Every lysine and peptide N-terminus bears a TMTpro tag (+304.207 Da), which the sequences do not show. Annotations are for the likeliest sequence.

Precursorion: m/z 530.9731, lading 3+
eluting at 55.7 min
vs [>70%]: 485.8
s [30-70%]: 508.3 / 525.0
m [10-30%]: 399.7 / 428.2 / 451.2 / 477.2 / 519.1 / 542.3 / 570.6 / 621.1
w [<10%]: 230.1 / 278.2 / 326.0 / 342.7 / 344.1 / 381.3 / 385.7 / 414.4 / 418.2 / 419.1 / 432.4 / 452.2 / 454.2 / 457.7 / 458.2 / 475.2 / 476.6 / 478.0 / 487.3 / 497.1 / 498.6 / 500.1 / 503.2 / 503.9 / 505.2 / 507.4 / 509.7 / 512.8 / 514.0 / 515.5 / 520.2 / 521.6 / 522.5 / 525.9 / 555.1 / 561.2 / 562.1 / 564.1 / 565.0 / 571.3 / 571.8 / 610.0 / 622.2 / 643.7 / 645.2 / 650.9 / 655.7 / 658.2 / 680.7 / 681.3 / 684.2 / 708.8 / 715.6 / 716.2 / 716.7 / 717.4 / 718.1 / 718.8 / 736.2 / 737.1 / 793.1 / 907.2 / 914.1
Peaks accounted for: b6^2+ = 485.8 | y2 = 508.3 | precursor-18^3+ = 525.0 | b7^2+ = 542.3 | y3 = 621.1 | y1 = 451.2 | b4^2+ = 399.7 | y7^2+ = 519.1 | b8^2+ = 570.6 | b6-17^2+ or b6-18^2+ = 477.2 | b5^2+ = 428.2 | b3^2+ = 342.7 | b2 = 555.1 | y3 13C = 622.2 | b1 = 418.2 | y4 = 736.2 | b3 = 684.2 | y1 13C = 452.2 | y6 = 907.2 | y4 13C = 737.1
Rank 1: LHENGDLGK
Certainty: 99%
Mods: only the fixed ones | Molecular formula: C57[13C]14H117N15[15N]4O21 | Intensity explained: 72% | Observed mass: 1589.897 Da | Stretches of unproven order: none

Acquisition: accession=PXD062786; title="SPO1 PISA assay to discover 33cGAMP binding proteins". Sample from Bacillus phage SPO1. Sample conditions: material: phage-infected cell lysate; extract: soluble protein after heat treatment (PISA); multiplexed conditions: buffer control, 3′3′-cGAMP 200 µM, 3′3′-cGG 200 µM; heat gradient 48–58 °C. Cleaved with trypsin. The measurements used Orbitrap Eclipse as the mass spectrometer and CID for fragmentation. Fragment tolerance: 0.5 m/z.